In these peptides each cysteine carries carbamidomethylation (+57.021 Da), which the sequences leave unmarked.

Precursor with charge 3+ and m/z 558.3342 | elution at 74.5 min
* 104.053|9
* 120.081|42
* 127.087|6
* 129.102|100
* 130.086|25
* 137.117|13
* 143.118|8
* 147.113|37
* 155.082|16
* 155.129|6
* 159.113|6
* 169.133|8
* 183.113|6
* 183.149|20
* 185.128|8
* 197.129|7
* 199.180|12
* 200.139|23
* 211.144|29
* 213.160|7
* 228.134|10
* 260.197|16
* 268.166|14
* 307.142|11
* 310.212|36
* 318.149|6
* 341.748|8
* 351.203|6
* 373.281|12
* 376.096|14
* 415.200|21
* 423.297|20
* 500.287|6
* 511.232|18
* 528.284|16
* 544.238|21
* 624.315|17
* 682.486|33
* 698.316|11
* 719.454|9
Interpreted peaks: 129.102 -> y1-H2O+, 120.081 -> imm(F), 147.113 -> y1+, 310.212 -> PLV internal, 682.486 -> y6+, 130.086 -> y1-NH3+, 415.200 -> b4+, 423.297 -> PLVL internal, 155.082 -> b2+, 528.284 -> b5+, 260.197 -> y2+, 268.166 -> b3+, 373.281 -> y3+, 104.053 -> imm(M), 341.748 -> y6++, 127.087 -> a2+, 500.287 -> a5+, 318.149 -> GLM[+15.9949] internal, 351.203 -> b4-CH4SO+
Best match: PGLM[+15.9949]LMGFKPLVLLK - 98%
Modifications: oxidation on M4
Formula: C80H137N17O17S2
Mass error: -0.7 ppm
Backbone bonds with an ion: 8 of 14
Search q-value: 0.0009
From protein: X-ray repair cross-complementing protein 6 (XRCC6, P12956)
Observed mass: 1671.981 Da
Peptide ends: one end was not made by the enzyme

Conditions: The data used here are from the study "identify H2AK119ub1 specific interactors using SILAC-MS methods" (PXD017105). Sample organism: Homo sapiens. Recorded for this sample: strain: HEK293T; material: nuclear extract pull-down; extract: mononucleosome pull-down, in-gel digest; bait: H2AK119ub1 mononucleosome and unmodified H2A mononucleosome mixed. Proteins were cut into peptides with trypsin. Measured on Q Exactive (HCD).